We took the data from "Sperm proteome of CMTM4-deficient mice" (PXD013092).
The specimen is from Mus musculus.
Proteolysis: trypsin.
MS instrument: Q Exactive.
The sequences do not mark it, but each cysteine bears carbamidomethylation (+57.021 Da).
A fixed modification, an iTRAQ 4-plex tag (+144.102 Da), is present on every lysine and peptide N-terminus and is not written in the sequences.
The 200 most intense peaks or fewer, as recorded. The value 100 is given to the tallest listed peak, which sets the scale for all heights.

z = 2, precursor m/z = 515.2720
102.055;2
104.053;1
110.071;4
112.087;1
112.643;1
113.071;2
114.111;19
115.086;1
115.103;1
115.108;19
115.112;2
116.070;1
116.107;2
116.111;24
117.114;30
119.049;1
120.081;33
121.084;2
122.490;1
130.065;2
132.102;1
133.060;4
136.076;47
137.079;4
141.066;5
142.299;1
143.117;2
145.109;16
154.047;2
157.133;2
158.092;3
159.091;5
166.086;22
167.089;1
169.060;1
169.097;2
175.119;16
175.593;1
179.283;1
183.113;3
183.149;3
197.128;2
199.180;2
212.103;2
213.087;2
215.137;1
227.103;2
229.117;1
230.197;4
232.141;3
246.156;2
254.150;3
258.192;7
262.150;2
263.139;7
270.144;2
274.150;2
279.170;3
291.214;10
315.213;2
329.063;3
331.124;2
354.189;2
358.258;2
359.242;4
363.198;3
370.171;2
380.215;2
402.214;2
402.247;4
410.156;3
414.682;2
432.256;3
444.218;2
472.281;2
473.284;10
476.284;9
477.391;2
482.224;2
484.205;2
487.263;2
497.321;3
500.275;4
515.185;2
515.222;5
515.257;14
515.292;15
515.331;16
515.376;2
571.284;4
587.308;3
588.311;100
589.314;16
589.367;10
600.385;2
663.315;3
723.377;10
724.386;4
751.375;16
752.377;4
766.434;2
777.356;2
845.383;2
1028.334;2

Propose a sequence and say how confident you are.
ITNDYIF (prob. 0.95)

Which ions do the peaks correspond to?
166.086 [y(1) +F], 279.170 [y(2) +I], 258.192 [b(1) +I], 359.242 [b(2) +T], 473.284 [b(3) +N], 588.311 [b(4) +D], 751.375 [b(5) +Y], 571.284 [b(4)-NH3], 230.197 [a(1)], 723.377 [a(5)], 331.124 [int(TND)], 120.081 [imm. F], 136.076 [imm. Y], 145.109 [tag ion], 114.111 [reporter ion], 115.103 [reporter ion], 115.108 [reporter ion], 115.112 [reporter ion], 116.107 [reporter ion], 116.111 [reporter ion], 117.114 [reporter ion], 121.084 [imm. F M+1], 137.079 [imm. Y M+1], 167.089 [y(1) M+1], 589.314 [b(4) M+1], 724.386 [a(5) M+1], 752.377 [b(5) M+1]

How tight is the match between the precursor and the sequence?
Theory gives m/z 515.2723; the error is then -0.6 ppm.

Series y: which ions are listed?
y1 and y2.

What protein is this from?
Keratinocyte-associated transmembrane protein 2 (Kct2, Q8K201), residues 253 to 259; it is shared, with other genes numbering 1.